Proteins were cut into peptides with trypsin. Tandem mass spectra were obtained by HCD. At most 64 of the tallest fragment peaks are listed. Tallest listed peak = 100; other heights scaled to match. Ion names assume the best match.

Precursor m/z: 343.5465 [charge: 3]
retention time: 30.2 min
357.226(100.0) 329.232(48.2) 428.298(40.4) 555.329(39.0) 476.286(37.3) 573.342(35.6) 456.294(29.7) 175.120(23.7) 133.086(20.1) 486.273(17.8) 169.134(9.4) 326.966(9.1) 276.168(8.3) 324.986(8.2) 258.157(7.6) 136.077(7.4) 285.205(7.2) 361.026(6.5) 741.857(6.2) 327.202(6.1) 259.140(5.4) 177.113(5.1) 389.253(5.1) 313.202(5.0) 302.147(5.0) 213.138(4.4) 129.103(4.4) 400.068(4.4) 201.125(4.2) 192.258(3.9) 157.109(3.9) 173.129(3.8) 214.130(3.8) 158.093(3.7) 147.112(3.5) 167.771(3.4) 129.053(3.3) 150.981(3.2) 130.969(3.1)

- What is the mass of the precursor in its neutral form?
  That works out to 1027.618 Da: (m/z − 1.00728) × 3.

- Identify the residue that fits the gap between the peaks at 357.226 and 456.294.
  Measured gap 99.068 versus residue mass 99.068: a match to valine (V).

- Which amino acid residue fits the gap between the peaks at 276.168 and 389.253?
  With a residue mass of 113.084, leucine or isoleucine (L/I) matches the gap of 113.085.

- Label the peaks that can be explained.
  {"b3": 357.226, "a3": 329.232, "a4": 428.298, "y5-H2O": 555.329, "y4": 476.286, "y5": 573.342, "b4": 456.294, "y1": 175.120, "y2": 276.168, "b2": 258.157, "y2-NH3": 259.140, "y3": 389.253, "internal TV": 201.125, "y1-H2O": 157.109, "internal TV-CO": 173.129, "y1-NH3": 158.093}

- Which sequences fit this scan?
  RTVVPSITR
Chance of being right: 99%

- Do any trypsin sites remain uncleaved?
  Missed cleavages: 1; C-terminal to R1.

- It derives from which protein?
  Armadillo-like helical domain-containing protein 4 (ARMH4, Q86TY3), residues 587 to 595.

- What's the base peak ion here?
  The ion at m/z 357.226 is b3, corresponding to the first 3 residues (RTV), charge 1+.